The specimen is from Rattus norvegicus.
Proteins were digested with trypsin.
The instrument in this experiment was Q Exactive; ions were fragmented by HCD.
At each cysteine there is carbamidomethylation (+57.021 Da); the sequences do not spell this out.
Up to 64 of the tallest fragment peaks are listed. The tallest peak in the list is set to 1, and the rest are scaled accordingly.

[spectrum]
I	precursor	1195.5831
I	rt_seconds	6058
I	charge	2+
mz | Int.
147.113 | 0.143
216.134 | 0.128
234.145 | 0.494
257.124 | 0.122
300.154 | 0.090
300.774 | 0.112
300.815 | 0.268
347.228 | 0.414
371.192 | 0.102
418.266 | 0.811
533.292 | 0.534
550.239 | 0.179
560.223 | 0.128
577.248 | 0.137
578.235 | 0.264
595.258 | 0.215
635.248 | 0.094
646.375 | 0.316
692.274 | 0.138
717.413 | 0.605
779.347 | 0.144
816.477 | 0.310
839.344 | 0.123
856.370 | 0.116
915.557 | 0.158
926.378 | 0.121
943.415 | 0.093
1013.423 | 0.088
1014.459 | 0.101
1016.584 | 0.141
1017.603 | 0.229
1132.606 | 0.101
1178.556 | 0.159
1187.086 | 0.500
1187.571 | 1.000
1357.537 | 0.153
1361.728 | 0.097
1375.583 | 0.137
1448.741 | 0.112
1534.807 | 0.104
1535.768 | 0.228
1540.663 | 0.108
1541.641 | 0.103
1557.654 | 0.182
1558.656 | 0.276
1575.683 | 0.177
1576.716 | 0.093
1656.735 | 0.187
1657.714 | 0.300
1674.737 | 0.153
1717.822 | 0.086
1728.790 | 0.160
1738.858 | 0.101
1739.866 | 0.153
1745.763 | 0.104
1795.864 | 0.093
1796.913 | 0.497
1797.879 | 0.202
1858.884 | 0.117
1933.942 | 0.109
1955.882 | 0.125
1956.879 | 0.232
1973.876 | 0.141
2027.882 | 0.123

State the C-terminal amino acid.
The residue is lysine (K).

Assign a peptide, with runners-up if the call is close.
1) QQNSHGGFSSTQDTVVALDALSK: very strong

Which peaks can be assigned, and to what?
147.113: y1
234.145: y2
347.228: y3
418.266: y4
533.292: y5
646.375: y6
717.413: y7
816.477: y8
915.557: y9
1534.807: y15
257.124: b2
595.258: b5
856.370: b8
216.134: y2-H2O
577.248: b5-H2O
578.235: b5-NH3
635.248: b6-NH3
692.274: b7-NH3
839.344: b8-NH3
926.378: b9-NH3
1357.537: b13-NH3
1557.654: b15-NH3
1656.735: b16-NH3
1955.882: b19-NH3
300.154: internal ALD
371.192: internal ALDA
1558.656: b15-NH3 M+1
1956.879: b19-NH3 M+1

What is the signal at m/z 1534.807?
Peak m/z 1534.807 -> y15: the last 15 residues (SSTQDTVVALDALSK), charge 1+.

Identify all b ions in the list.
b2, b5 and b8.